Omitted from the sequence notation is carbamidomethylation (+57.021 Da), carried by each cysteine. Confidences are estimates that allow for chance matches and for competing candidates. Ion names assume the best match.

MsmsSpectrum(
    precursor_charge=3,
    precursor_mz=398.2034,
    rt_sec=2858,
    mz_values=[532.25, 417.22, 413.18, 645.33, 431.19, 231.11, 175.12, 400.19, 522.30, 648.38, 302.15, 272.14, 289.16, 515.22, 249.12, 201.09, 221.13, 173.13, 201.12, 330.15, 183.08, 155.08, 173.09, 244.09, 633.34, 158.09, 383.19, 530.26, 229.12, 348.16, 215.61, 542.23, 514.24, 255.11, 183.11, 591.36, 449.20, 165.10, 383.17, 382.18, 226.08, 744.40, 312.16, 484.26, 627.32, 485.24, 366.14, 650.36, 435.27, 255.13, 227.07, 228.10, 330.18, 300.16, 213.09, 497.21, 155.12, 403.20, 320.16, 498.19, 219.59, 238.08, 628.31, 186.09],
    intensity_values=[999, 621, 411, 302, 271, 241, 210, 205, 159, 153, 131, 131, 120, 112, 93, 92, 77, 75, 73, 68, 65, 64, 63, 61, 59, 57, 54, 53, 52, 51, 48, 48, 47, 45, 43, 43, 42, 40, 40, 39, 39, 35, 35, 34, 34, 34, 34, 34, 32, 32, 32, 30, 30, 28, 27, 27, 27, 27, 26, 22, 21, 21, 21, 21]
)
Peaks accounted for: 175.12 is y1 +R, 289.16 is y2 +N, 417.22 is y3 +Q, 532.25 is y4 +D, 645.33 is y5 +I, 744.40 is y6 +V, 201.09 is b2 +EA, 348.16 is b3 +F, 449.20 is b4 +T, 158.09 is y1-NH3, 272.14 is y2-NH3, 400.19 is y3-NH3, 514.24 is y4-H2O, 515.22 is y4-NH3, 627.32 is y5-H2O, 183.08 is b2-H2O, 330.15 is b3-H2O, 431.19 is b4-H2O, 530.26 is b5-H2O, 173.09 is a2, 320.16 is a3, 173.13 is TV-CO internal, 183.11 is TV-H2O internal, 201.12 is TV internal, 221.13 is FT-CO internal, 229.12 is ID internal, 231.11 is FT-H2O internal, 244.09 is DQ internal, 249.12 is FT internal
Rank 1: EAFTVIDQNR
Est. probability: 0.99
Other candidates: none in contention
Molecular formula: C51H81N15O18
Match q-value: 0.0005
Neutral mass: 1191.588 Da
Order not shown by the fragments: E1-A2

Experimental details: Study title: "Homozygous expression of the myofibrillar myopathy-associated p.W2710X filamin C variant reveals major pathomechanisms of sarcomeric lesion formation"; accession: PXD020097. This one is from Mus musculus. Sample details: material: soleus muscle fiber sarcoplasm, laser-microdissected; extract: tryptic digest. Protein cleavage by trypsin. MS instrument: Q Exactive.